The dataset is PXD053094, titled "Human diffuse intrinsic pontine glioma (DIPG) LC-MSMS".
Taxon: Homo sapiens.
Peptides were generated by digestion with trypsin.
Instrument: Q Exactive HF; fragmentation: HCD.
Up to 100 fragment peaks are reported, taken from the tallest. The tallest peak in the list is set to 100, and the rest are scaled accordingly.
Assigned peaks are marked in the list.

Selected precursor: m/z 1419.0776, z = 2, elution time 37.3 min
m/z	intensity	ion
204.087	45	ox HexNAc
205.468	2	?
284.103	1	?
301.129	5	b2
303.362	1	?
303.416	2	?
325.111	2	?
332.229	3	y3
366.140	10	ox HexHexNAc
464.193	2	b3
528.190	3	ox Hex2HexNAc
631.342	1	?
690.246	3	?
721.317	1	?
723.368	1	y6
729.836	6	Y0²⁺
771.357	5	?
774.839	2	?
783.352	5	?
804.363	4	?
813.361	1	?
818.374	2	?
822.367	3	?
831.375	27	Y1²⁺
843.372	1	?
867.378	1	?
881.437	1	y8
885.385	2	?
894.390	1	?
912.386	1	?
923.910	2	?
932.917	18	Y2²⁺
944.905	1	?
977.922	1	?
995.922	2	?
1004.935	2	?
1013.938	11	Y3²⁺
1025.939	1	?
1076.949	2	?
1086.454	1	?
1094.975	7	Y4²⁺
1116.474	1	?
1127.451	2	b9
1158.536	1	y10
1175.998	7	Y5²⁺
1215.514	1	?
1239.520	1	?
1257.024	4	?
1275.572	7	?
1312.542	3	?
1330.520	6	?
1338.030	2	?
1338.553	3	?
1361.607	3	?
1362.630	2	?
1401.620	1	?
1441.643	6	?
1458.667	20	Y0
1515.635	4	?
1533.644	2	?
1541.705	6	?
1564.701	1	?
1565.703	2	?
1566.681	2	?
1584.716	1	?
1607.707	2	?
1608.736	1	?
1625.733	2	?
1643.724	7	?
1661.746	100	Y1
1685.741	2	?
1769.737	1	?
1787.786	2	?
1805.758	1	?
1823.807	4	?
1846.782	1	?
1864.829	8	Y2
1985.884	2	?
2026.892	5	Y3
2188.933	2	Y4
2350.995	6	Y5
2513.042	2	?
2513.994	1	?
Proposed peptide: YHYN(+1378.48)GTFEDGKK (90%)
Mods: an N-glycan of composition HexNAc2Hex6 on N4; Chemical formula: C118H177N19O61; Calculated monoisotopic mass: 2836.1332 Da; Share of listed intensity explained: 68%; Bond coverage: 5 of 11; Source protein: Peptidyl-prolyl cis-trans isomerase FKBP10 (FKBP10, Q96AY3); Residues: 67-78; Species: Homo sapiens; Stretches of unproven order: Y1-H2, G5-T6, F7-D9, G10-K12